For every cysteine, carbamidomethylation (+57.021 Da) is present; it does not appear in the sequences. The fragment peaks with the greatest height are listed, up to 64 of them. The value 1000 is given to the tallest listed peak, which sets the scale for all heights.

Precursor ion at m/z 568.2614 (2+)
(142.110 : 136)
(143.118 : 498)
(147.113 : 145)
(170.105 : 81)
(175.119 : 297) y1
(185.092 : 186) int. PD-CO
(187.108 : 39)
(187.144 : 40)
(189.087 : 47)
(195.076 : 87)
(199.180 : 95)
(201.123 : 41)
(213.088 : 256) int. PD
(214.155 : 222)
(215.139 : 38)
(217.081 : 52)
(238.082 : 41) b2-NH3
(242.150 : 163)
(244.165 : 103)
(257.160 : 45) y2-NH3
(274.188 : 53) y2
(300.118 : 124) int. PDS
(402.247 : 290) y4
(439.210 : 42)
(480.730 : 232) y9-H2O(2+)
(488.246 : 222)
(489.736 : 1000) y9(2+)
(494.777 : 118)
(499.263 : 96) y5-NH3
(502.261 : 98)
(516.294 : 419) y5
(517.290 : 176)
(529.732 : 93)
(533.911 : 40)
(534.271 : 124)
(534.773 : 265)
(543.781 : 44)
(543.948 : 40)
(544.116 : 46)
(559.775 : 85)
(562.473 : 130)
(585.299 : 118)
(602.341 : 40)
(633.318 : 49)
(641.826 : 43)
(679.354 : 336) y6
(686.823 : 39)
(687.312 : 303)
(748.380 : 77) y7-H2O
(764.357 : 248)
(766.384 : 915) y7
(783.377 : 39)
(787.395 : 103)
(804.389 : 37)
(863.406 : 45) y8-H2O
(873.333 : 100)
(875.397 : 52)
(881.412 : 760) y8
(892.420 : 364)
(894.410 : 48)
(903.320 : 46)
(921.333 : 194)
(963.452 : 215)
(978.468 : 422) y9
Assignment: [+43.0058]-NPDSYNGAVR (99%)
Mods: carbamylation on the N-terminus
Calculated monoisotopic mass: 1134.5054 Da
Matched intensity: 51%
Organism: Homo sapiens

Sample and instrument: Sample organism: Homo sapiens. Conditions of this sample: strain: NB4; material: cells; medium: RPMI-1640; method: label-free nanoLC-MS/MS, Q Exactive, Top10 HCD. Proteins were digested with trypsin. Fragmented using HCD.